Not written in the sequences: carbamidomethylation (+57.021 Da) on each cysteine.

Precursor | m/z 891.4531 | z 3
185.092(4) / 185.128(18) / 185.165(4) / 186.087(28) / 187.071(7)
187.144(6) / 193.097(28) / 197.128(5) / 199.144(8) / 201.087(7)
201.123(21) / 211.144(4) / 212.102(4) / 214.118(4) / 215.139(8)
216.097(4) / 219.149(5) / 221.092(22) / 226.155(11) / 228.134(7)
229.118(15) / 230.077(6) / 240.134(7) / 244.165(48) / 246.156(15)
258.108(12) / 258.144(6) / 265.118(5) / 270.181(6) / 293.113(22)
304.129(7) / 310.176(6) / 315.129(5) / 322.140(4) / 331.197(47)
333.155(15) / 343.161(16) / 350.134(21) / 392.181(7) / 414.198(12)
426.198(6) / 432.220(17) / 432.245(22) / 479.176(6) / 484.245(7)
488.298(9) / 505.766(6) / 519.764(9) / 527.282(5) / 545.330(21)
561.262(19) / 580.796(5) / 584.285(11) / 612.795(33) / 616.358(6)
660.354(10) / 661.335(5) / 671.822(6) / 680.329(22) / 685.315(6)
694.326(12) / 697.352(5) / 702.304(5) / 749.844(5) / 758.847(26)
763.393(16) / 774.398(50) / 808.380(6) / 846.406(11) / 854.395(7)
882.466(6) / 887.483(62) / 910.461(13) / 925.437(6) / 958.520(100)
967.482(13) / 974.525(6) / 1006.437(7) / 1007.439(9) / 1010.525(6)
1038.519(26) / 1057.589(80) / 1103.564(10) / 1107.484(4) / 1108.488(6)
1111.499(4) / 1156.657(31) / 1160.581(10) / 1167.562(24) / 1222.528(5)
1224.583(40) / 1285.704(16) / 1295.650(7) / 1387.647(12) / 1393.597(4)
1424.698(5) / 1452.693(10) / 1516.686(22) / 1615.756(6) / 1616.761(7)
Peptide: LAFRQM(+15.99)FGAEGYEVVAINDLTSPK
Reliability: 0.99
Chemical formula: C120H186N30O37S | Error: +2.2 ppm | Share of listed intensity explained: 79% | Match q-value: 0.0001 | Protein: Glyceraldehyde-3-phosphate dehydrogenase (gap, C7GDN3) | Protein's organism: Roseburia intestinalis | Observed mass: 2671.337 Da | Residues whose order the peaks leave open: L1-A2, F3-R4, P23-K24
Assigned peaks: 958.520 y9 | 1057.589 y10 | 887.483 y8 | 774.398 y7 | 244.165 y2 | 331.197 y3 | 1224.583 b11 | 612.795 b11(2+) | 1156.657 y11 | 193.097 int(GY-28) | 758.847 b13(2+) | 1038.519 b9 | 1167.562 b10 | 1516.686 b13 | 221.092 int(GY) | 293.113 int(YE) | 432.245 y4 | 545.330 y5 | 201.123 int(EV-28) | 350.134 int(EGY) | 185.128 b2 | 1285.704 y12 | 343.161 int(IND) | 763.393 b6 | 229.118 int(EV) | 910.461 b7 | 967.482 b8 | 258.108 int(GAE) | 694.326 b12(2+) | 1387.647 b12 | 414.198 int(AIND) | 584.285 b10(2+) | 226.155 y2-18 | 1160.581 b11-64 | 1452.693 b13-64 | 1103.564 b10-64 | 660.354 y6 | 519.764 b9(2+) | 488.298 b4 | 215.139 int(LT) | 199.144 int(VV) | 1616.761 b14 iso1 | 228.134 int(IN) | 201.087 int(AE) | 392.181 int(YEV) | 484.245 b8(2+) | 187.071 int(EG) | 230.077 int(ND) | 974.525 b9-64 | 882.466 a7 | 1615.756 b14 | 270.181 int(VVA) | 616.358 b5 | 808.380 b14(2+) | 187.144 int(LT-28) | 1010.525 a9 | 479.176 int(EGYE) | 265.118 int(YE-28) | 749.844 b13-18(2+) | 315.129 int(GAEG) | 197.128 int(LT-18) | 185.092 int(SP)

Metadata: Sample organism: Roseburia intestinalis L1-82. Sample conditions: strain: L1-82; genome: PRJNA30005; medium: YCFA with 0.5% glucose; time: mid-exponential phase. Digestion of the proteins employed trypsin. Instrument: Q Exactive, HCD.